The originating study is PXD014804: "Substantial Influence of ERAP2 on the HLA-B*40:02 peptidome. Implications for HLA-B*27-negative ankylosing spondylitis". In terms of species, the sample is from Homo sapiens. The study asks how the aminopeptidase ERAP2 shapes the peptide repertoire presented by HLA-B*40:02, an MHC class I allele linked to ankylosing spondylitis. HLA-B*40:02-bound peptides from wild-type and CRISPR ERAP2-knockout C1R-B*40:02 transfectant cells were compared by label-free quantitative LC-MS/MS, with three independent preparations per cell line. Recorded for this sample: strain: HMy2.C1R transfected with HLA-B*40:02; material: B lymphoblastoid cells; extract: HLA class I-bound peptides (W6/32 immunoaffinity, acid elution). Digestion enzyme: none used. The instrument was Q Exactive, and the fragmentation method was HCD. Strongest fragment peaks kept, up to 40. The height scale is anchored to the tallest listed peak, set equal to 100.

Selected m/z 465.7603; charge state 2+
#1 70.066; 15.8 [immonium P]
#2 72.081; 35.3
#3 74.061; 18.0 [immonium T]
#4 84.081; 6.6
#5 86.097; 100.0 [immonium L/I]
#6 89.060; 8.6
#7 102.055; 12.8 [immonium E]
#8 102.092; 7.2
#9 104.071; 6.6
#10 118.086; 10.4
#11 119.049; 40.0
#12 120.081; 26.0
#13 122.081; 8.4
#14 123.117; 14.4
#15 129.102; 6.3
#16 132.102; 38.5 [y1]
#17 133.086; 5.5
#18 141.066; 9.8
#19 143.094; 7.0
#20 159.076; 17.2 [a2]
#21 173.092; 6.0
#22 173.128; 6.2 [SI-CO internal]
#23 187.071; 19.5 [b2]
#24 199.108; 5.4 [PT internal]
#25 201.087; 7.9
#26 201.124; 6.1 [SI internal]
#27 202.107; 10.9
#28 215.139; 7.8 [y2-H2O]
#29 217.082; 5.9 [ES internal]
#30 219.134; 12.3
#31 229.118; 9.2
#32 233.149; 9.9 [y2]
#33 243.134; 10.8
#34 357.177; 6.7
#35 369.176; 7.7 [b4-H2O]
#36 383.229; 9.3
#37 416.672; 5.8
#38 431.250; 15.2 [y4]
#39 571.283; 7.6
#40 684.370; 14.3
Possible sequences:
#1 GESILPTTL (0.90)
Modifications: none
Formula: C41H71N9O15
Calculated mass: 929.5070 Da
Mass error: -1.0 ppm
Bonds covered: 4 of 8
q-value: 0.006
From protein: Solute carrier family 2, facilitated glucose transporter member 1 (SLC2A1, P11166)
Species: Homo sapiens
Residues the ladder does not order: G1-E2, S3-L5, P6-T7